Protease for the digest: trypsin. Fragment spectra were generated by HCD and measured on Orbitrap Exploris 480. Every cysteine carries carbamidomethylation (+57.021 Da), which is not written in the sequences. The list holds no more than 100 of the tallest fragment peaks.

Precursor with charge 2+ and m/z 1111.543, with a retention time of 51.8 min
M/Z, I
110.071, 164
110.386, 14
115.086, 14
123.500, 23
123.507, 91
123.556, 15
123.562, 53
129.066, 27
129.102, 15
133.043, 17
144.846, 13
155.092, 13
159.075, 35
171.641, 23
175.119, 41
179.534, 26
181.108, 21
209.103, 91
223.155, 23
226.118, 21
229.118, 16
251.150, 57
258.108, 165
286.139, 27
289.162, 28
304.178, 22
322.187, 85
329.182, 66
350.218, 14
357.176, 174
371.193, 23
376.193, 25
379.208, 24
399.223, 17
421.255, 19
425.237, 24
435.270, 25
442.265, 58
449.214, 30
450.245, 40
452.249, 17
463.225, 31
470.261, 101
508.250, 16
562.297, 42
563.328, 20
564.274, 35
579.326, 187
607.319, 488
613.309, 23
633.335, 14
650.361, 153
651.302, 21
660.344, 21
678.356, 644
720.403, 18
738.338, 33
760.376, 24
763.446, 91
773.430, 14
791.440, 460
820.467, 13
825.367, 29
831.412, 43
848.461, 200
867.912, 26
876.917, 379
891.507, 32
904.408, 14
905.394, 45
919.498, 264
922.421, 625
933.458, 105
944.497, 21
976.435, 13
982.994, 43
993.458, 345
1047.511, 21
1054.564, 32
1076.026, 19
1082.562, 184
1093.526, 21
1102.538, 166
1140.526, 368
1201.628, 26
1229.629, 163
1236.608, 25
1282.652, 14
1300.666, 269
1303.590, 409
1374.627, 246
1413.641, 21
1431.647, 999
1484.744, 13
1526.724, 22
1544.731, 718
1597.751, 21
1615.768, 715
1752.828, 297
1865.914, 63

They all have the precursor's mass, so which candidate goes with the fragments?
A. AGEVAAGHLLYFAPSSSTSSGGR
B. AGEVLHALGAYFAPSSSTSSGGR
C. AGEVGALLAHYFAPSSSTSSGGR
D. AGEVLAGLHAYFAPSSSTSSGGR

Select B (AGEVLHALGAYFAPSSSTSSGGR).

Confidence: 99%
Peaks accounted for: y15+ = 1431.647, y16+ = 1544.731, y17+ = 1615.768, b7+ = 678.356, y10+ = 922.421, b6+ = 607.319, b8+ = 791.440, y13+ = 1303.590, y18++ = 876.917, y12+ = 1140.526, y11+ = 993.458, y18+ = 1752.828, b13+ = 1300.666, b10+ = 919.498, y14+ = 1374.627, b9+ = 848.461, a6+ = 579.326, b11+ = 1082.562, b4+ = 357.176, precursor-H2O++ = 1102.538, b3+ = 258.108, imm H = 110.071, b12+ = 1229.629, a7+ = 650.361, y19++ = 933.458, b5+ = 470.261, internal HA = 209.103, a8+ = 763.446, internal LHA = 322.187, a4+ = 329.182, y19+ = 1865.914, a5+ = 442.265, internal LH = 251.150, y10-NH3+ = 905.394, y20++ = 982.994, y1+ = 175.119, y6+ = 564.274, y8+ = 738.338, a11+ = 1054.564, a10+ = 891.507, y5+ = 463.225, y9+ = 825.367, y3+ = 289.162, b2+ = 129.066, internal GEV = 286.139, y18-H2O++ = 867.912, a12+ = 1201.628, y4+ = 376.193, internal LHAL = 435.270, internal HALG = 379.208, internal LH-CO = 223.155, y16-H2O+ = 1526.724, b7-H2O+ = 660.344, internal HA-CO = 181.108, y17-H2O+ = 1597.751, y21++ = 1047.511, y7+ = 651.302, y15-H2O+ = 1413.641, internal VLHA = 421.255, y22++ = 1076.026, internal GEVL = 399.223, b5-H2O+ = 452.249, internal EV = 229.118, internal VLH = 350.218, y10-H2O+ = 904.408, b8-H2O+ = 773.430, b13-H2O+ = 1282.652, a9+ = 820.467, y11-NH3+ = 976.435, b15+ = 1484.744